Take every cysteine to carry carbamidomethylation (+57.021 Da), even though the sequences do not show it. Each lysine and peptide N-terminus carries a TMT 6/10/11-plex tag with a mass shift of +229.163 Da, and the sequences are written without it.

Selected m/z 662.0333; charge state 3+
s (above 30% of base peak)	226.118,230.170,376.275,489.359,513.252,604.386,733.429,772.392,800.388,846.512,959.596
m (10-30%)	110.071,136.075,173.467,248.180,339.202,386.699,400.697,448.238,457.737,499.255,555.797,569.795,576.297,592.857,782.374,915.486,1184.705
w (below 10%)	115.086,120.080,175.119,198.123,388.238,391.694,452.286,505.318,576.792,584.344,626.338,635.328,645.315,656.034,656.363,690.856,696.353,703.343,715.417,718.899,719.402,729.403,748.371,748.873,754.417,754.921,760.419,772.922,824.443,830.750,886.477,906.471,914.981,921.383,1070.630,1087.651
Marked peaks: [(110.07, "imm. H"), (198.12, "int. PQ-CO"), (226.12, "int. PQ"), (230.17, "cleaved tag"), (339.20, "int. PQI"), (376.28, "y1"), (391.69, "b4-H2O^2"), (400.70, "b4^2"), (448.24, "b1"), (452.29, "int. PQIL"), (489.36, "y2"), (513.25, "b6^2"), (569.80, "b7^2"), (576.30, "b2"), (584.34, "y8-NH3^2"), (592.86, "y8^2"), (604.39, "y3"), (626.34, "b8^2"), (635.33, "a3"), (645.32, "b3-H2O"), (656.03, "precursor-H2O^3"), (656.36, "precursor-NH3^3"), (690.86, "b9^2"), (696.35, "int. PQILED"), (715.42, "y4-H2O"), (733.43, "y4"), (748.37, "b10^2"), (748.87, "b10^2 isotope"), (760.42, "y11-NH3^2"), (772.39, "a4"), (782.37, "b4-H2O"), (800.39, "b4"), (846.51, "y5"), (959.60, "y6"), (1070.63, "y7-NH3"), (1087.65, "y7"), (1184.71, "y8")]
Best hit: W[Dioxidation]QSHPQILEDLK (highly likely)
Mods: dioxidation on W1 | Elemental formula: C84[13C]8H144N20[15N]2O26 | Matched intensity: 78% | Bonds covered: 10 of 11 | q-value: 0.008 | From protein: Dehydrogenase-like protein (CTHT_0028640, G0S7S4) | Organism: Chaetomium thermophilum | Order not shown by the fragments: S3-H4

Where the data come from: The sample was sourced from Thermochaetoides thermophila. Sample conditions: strain: CGMCC 3.17990; material: mycelium; medium: CCM medium; time: 3 days growth; temperature: 30, 50 and 55 °C mixed in one TMT set; fraction: 2. The proteins had been digested by trypsin. Peptides were fragmented with HCD and the spectra were recorded on Q Exactive Plus.